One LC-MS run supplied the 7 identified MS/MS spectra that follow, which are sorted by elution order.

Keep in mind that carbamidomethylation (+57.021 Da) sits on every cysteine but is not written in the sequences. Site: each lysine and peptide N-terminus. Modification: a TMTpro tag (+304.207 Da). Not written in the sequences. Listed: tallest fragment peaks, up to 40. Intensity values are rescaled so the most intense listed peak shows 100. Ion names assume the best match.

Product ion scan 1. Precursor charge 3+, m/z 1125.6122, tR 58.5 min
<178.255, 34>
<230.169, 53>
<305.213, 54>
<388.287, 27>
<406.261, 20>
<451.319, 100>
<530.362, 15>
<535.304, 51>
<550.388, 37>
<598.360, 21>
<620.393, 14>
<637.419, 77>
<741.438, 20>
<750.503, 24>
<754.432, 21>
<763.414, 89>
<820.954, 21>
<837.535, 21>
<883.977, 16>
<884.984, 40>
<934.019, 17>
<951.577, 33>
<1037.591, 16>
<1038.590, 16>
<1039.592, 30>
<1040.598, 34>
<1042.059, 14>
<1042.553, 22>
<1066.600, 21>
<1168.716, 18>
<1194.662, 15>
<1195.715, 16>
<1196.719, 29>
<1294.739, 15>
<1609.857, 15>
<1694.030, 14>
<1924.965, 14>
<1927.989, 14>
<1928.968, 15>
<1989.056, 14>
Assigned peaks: [(451.319, "y1"), (550.388, "y2"), (637.419, "y3"), (750.503, "y4"), (837.535, "y5"), (951.577, "y6"), (1066.600, "y7"), (1194.662, "y8"), (406.261, "b1"), (535.304, "b2"), (763.414, "b4"), (1195.715, "b5"), (598.360, "b5++"), (754.432, "b8++"), (883.977, "b10++"), (620.393, "a3"), (530.362, "internal KP"), (305.213, "cleaved tag")]
Likeliest peptide: TEIDKPSQMQVTDVQDNSISVK
Confidence: confident
Next best: none found
Protein match: Fibronectin (FN1, P02751) | Residues: 1631-1652 | Taxon: Homo sapiens

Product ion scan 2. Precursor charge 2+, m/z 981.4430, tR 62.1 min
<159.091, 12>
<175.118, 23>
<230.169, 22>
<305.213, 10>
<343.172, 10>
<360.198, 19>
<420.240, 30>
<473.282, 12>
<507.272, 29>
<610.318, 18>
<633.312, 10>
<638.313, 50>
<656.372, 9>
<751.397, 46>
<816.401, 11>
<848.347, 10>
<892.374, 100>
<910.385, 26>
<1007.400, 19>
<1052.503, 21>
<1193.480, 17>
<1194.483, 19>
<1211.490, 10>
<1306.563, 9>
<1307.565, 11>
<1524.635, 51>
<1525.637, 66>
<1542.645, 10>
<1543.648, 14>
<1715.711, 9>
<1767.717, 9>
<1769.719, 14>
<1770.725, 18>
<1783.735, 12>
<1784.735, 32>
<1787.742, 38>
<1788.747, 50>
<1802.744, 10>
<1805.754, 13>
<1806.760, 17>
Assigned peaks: [(175.118, "y1"), (360.198, "y4"), (473.282, "y5"), (633.312, "y6"), (1211.490, "y10"), (1542.645, "y13"), (420.240, "b1"), (507.272, "b2"), (638.313, "b3"), (751.397, "b4"), (343.172, "y4-NH3"), (1193.480, "y10-H2O"), (1306.563, "y11-H2O"), (1524.635, "y13-H2O"), (610.318, "a3"), (159.091, "immonium W"), (305.213, "cleaved tag"), (1194.483, "y10-H2O isotope"), (1307.565, "y11-H2O isotope"), (1525.637, "y13-H2O isotope"), (1543.648, "y13 isotope")]
Likeliest peptide: DSMIW[Oxidation]DCTCIGAGR
Confidence: confident
Next best: none found
Protein match: Fibronectin (FN1, P02751) | Residues: 117-130 | Taxon: Homo sapiens

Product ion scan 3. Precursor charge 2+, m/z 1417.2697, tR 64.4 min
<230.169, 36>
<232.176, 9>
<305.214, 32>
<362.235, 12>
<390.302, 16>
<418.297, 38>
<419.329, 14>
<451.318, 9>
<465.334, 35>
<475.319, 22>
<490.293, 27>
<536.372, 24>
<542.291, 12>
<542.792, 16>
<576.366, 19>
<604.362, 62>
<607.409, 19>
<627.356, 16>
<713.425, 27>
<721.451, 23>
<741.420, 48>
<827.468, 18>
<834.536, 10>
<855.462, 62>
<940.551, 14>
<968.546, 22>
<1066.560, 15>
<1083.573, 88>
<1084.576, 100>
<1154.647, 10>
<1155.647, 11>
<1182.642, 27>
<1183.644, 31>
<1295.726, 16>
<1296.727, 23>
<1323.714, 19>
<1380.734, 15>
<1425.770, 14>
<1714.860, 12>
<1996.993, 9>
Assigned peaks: [(451.318, "y1"), (418.297, "b1"), (475.319, "b2"), (604.362, "b3"), (741.420, "b4"), (855.462, "b5"), (968.546, "b6"), (1996.993, "b15-NH3"), (390.302, "a1"), (576.366, "a3"), (713.425, "a4"), (827.468, "a5"), (940.551, "a6"), (305.214, "cleaved tag")]
Likeliest peptide: LGEHNIEVLEGNEQFINAAK
Confidence: probable
Next best: none found

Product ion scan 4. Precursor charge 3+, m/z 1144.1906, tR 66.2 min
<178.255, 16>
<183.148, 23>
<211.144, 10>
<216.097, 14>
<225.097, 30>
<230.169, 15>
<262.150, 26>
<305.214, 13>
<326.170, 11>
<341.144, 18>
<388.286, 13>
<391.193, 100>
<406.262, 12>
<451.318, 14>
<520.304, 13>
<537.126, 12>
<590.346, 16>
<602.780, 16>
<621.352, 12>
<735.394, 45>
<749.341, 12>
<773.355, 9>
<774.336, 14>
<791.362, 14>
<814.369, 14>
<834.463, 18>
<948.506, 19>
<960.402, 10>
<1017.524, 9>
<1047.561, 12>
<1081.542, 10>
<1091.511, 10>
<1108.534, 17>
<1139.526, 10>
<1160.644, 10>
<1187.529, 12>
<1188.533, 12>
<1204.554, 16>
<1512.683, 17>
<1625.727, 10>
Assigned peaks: [(391.193, "y3"), (791.362, "y6"), (1204.554, "y10"), (602.780, "y10++"), (406.262, "b1"), (520.304, "b2"), (621.352, "b3"), (735.394, "b4"), (834.463, "b5"), (948.506, "b6"), (1108.534, "b7"), (773.355, "y6-H2O"), (774.336, "y6-NH3"), (960.402, "y8-NH3"), (1187.529, "y10-NH3"), (1512.683, "y13-NH3"), (1091.511, "b7-NH3"), (183.148, "internal PI-CO"), (211.144, "internal PI"), (216.097, "internal NT"), (326.170, "internal PLD"), (305.214, "cleaved tag"), (1188.533, "y10-NH3 isotope")]
Likeliest peptide: TNTNVNCPIECFM[Oxidation]PLDVQADREDSRE
Confidence: probable
Next best: none found
Protein match: Fibronectin (FN1, P02751) | Residues: 2452-2477 | Taxon: Homo sapiens

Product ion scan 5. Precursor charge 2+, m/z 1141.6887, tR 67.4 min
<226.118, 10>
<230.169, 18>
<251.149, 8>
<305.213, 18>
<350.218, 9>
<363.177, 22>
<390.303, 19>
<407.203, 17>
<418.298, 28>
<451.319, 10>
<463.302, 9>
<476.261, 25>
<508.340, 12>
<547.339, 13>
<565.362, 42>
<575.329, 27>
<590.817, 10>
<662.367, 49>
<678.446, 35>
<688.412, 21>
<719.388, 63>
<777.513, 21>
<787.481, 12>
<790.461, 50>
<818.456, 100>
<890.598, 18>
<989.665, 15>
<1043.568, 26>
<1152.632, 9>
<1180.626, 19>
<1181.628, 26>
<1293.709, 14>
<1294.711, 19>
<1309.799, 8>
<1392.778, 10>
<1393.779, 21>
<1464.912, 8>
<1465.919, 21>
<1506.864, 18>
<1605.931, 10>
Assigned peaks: [(451.319, "y1"), (508.340, "y2"), (565.362, "y3"), (678.446, "y4"), (777.513, "y5"), (890.598, "y6"), (989.665, "y7"), (1464.912, "y11"), (418.298, "b1"), (547.339, "b2"), (662.367, "b3"), (719.388, "b4"), (818.456, "b5"), (1043.568, "b7"), (1180.626, "b8"), (590.817, "b8++"), (1293.709, "b9"), (1392.778, "b10"), (390.303, "a1"), (790.461, "a5"), (1152.632, "a8"), (226.118, "internal PQ"), (251.149, "internal HL"), (350.218, "internal HLV"), (363.177, "internal PQH"), (463.302, "internal HLVL"), (476.261, "internal PQHL"), (575.329, "internal PQHLV"), (688.412, "internal PQHLVL"), (305.213, "cleaved tag"), (1181.628, "b8 isotope"), (1294.711, "b9 isotope")]
Likeliest peptide: IEDGVPQHLVLVLGGK
Confidence: confident
Next best: none found
Protein match: Collagen alpha-3(VI) chain (COL6A3, P12111) | Residues: 1536-1551 | Taxon: Homo sapiens

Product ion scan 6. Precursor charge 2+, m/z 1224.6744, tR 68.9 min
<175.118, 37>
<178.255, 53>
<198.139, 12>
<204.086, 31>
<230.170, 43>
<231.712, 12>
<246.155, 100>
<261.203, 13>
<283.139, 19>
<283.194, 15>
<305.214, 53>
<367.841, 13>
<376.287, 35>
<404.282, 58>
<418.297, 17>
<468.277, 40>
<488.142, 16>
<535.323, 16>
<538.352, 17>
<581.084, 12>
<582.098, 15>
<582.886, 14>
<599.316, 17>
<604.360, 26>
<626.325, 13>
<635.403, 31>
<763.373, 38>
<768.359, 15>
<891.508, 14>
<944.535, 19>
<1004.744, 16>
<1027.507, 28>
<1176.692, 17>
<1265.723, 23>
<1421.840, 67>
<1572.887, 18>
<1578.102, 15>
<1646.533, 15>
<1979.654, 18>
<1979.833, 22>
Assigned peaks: [(175.118, "y1"), (246.155, "y2"), (763.373, "y7"), (1421.840, "y10"), (404.282, "b1"), (535.323, "b2"), (1027.507, "b6"), (1572.887, "b8"), (376.287, "a1"), (305.214, "cleaved tag")]
Likeliest peptide: VMFTEDLKLPASFDAR
Confidence: probable
Next best: none found
Protein match: Cathepsin B (CTSB, P07858) | Residues: 72-87 | Taxon: Homo sapiens

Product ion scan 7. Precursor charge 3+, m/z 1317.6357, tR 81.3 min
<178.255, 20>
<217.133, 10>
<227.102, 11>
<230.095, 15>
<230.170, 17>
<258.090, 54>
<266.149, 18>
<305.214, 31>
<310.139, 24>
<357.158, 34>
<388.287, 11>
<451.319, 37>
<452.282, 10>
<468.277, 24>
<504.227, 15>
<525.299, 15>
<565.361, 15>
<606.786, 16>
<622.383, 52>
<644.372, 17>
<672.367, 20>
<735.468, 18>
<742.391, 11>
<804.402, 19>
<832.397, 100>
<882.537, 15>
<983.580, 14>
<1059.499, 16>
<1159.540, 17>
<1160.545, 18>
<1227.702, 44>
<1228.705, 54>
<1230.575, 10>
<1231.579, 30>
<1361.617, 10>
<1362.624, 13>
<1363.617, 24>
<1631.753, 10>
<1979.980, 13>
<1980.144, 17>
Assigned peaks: [(451.319, "y1"), (565.361, "y2"), (622.383, "y3"), (735.468, "y4"), (882.537, "y5"), (983.580, "y6"), (1227.702, "y8"), (468.277, "b1"), (525.299, "b2"), (672.367, "b3"), (832.397, "b4"), (1159.540, "b7"), (1230.575, "b8"), (1361.617, "b9"), (1631.753, "y28-NH3++"), (644.372, "a3"), (804.402, "a4"), (227.102, "internal PE"), (230.095, "internal CP-CO"), (258.090, "internal CP"), (357.158, "internal PCV"), (504.227, "internal PCVF"), (305.214, "cleaved tag"), (1160.545, "b7 isotope"), (1228.705, "y8 isotope"), (1362.624, "b9 isotope")]
Likeliest peptide: YGFCPETAMSTVGGNSEGAPCVFPFTFLGNK
Confidence: probable
Next best: none found
Protein match: 72 kDa type IV collagenase (MMP2, P08253) | Residues: 329-359 | Taxon: Homo sapiens

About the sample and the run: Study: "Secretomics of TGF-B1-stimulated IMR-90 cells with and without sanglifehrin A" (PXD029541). Taxon: Homo sapiens. The study asks whether the natural product sanglifehrin A, which targets the collagen chaperone cyclophilin B, reduces collagen secretion by activated myofibroblasts. The secreted proteins of TGF-beta1-stimulated IMR-90 lung fibroblasts, with and without sanglifehrin A, were profiled by TMT-labelled quantitative proteomics. Each run holds a fraction of one multiplexed pool. Recorded for this sample: strain: IMR-90; material: lung fibroblast culture supernatant (secretome); method: TMT multiplexed, Orbitrap Fusion Lumos; extract: tryptic peptides. The sample was digested using trypsin.